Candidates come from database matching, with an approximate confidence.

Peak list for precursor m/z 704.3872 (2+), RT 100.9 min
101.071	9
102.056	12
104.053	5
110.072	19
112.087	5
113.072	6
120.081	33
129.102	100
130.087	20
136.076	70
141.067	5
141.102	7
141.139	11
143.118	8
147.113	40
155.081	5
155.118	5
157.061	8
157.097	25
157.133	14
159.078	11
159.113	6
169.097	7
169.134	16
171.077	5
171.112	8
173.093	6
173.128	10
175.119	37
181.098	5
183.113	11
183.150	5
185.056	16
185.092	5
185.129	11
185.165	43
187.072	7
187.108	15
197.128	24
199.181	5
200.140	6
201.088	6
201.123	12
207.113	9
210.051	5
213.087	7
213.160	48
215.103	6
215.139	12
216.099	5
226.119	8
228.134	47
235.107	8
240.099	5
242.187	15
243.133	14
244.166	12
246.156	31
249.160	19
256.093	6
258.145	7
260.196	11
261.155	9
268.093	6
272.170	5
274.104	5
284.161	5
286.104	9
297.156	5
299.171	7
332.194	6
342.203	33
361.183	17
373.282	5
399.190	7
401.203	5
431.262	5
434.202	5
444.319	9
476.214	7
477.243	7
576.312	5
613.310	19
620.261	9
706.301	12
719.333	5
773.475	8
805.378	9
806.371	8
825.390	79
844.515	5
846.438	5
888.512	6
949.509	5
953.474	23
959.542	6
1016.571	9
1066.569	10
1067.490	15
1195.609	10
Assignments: y1 = 175.119, y2 = 246.156, y5 = 613.310, y7 = 825.390, y8(2+) = 477.243, y9 = 1066.569, y10 = 1195.609, b2 = 213.160, b3 = 342.203, a2 = 185.165, Imm-E = 102.056, Imm-R-NH3 = 112.087, Imm-F = 120.081, Imm-Y = 136.076
Rank 1: VLELKPDFYGAR
Confidence: 99%
Alternative assignments: n/a
Mods: none
Calculated mass: 1406.7558 Da
Cleavages seen: 7 of 11
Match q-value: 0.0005
Protein match: J domain-containing protein (dnj-7, P91189)
Location: 86-97
Residues the ladder does not order: V1-L2, P6-D7, F8-G10

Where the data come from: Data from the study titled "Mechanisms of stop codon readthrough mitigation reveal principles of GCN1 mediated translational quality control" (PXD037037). Species listed for the study: Caenorhabditis elegans and Homo sapiens. The peptides come from proteins digested with trypsin. Which instrument and fragmentation? Q Exactive HF and HCD.